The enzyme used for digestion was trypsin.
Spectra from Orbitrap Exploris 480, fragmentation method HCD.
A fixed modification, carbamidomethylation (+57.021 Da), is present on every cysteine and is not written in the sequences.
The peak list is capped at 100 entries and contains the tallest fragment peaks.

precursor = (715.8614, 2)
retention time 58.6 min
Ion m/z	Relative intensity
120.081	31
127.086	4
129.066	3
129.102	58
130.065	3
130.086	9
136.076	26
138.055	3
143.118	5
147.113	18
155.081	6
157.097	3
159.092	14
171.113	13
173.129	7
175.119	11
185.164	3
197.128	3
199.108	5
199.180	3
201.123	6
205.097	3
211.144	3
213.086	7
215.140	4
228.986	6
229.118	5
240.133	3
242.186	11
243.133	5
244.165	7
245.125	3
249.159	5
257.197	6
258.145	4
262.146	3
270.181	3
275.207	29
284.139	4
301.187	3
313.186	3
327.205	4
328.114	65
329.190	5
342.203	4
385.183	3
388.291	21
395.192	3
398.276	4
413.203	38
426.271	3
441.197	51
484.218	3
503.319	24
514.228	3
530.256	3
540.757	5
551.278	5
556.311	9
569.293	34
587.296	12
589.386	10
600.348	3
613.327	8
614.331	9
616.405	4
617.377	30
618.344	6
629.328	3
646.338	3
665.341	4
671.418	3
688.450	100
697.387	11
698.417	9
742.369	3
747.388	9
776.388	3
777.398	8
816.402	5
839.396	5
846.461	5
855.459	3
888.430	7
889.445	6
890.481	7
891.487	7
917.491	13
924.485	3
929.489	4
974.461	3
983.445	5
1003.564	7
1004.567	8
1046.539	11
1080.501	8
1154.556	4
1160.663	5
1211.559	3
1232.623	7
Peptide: TPWEAVTQELEK, 90%
Modified residues: none
Formula: C64H99N15O22
Monoisotopic mass: 1429.7089 Da
Precursor mass error: -0.5 ppm
Intensity explained: 18%
Bond coverage: 8 of 11
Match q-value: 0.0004
Ions assigned:
- y1-H2O, 129.102
- y1-NH3, 130.086
- y1, 147.113
- Imm-W, 159.092
- a2, 171.113
- b2, 199.108
- y2-H2O, 258.145
- b3, 385.183
- b4, 514.228
- y5, 646.338
- y11^2+, 665.341
- y6, 747.388
- y7, 846.461
- y8, 917.491
- y9, 1046.539
- y10, 1232.623